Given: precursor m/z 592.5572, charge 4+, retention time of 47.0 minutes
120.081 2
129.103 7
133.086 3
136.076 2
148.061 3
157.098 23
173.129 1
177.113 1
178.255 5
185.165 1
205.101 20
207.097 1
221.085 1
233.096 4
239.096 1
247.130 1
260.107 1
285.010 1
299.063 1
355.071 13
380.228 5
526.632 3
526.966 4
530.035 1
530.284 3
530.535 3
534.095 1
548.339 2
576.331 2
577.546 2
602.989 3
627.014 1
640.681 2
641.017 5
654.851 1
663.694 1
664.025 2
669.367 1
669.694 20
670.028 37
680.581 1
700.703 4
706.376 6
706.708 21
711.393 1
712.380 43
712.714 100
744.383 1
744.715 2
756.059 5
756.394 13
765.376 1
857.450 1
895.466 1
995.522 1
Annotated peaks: 136.076 is immonium Y | 148.061 is y1 | 205.101 is a2 | 233.096 is b2 | 380.228 is y6²⁺ | 526.632 is y13³⁺ | 526.966 is y13³⁺ isotope | 602.989 is y15³⁺ | 640.681 is y16³⁺ | 641.017 is y16³⁺ isotope | 654.851 is y11²⁺ | 669.694 is y17³⁺ | 670.028 is y17³⁺ isotope | 711.393 is y12²⁺ | 712.380 is y18³⁺ | 712.714 is y18³⁺ isotope | 756.059 is y19³⁺ | 857.450 is y7-NH3 | 895.466 is y15-NH3²⁺ | 995.522 is y17-NH3²⁺
Potential peptides:
  TMQSLNDRLASYLDRVRSLE [0.99]
PTMs: none | Molecular formula: C99H167N31O34S | Monoisotopic mass: 2366.2012 Da | Error: -0.7 ppm | Bond coverage: 10 of 19 | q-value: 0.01 | Protein match: Keratin, type I cytoskeletal 18 (KRT18, P05783) | Taxon: Homo sapiens | Measured neutral mass: 2366.200 Da

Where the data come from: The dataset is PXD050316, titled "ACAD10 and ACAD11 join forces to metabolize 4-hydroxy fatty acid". The specimen is from Homo sapiens. Recorded for this sample: material: cell lysate affinity pull-down; extract: anti-HA pull-down. Digest: Glu-C. Tandem mass spectra were obtained on Orbitrap Fusion Lumos by means of HCD fragmentation.